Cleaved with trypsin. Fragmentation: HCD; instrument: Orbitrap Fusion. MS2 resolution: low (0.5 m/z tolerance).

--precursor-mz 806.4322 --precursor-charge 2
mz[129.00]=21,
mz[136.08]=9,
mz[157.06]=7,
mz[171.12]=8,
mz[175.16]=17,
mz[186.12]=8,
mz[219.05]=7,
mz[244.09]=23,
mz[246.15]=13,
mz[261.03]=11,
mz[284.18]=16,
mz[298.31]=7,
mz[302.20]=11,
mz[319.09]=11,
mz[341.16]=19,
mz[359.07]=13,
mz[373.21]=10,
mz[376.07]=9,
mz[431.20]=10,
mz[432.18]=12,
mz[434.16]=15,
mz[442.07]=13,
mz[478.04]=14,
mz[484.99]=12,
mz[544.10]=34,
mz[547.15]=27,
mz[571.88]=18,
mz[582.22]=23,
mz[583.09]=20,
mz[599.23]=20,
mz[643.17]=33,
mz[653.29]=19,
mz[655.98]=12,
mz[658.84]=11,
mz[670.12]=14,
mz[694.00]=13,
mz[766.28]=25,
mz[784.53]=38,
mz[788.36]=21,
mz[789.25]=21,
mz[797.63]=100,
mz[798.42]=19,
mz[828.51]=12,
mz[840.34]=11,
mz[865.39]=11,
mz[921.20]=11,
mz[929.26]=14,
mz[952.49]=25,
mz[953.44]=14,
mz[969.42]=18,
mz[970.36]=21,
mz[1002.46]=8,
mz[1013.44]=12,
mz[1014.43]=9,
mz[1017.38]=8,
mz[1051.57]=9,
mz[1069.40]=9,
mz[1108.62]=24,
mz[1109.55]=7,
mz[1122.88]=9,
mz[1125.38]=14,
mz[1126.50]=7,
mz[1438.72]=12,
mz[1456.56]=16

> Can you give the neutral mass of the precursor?
First m/z − 1.00728, then × 2: 1610.850 Da.

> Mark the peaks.
p-H2O^2	797.63
b6	544.10
b7	643.17
y7-NH3	766.28
y5-NH3	582.22
y5	599.23
y6-NH3	653.29
y9	969.42
y6	670.12
b4	359.07
y13^2	655.98
b11	1013.44
y8-NH3	865.39
b11 13C	1014.43
y1-H2O	157.06

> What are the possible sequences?
[+42.0106]-ASTGQGVSVLAPNGRR
Conf.: high

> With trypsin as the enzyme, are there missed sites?
Missed cleavage count: 1; located after R15.

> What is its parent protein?
LOC495145 protein (aspscr1.S, Q5XGT6), residues 2 to 17; it is shared, with other genes numbering 1.

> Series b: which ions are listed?
b4, b6, b7 and b11.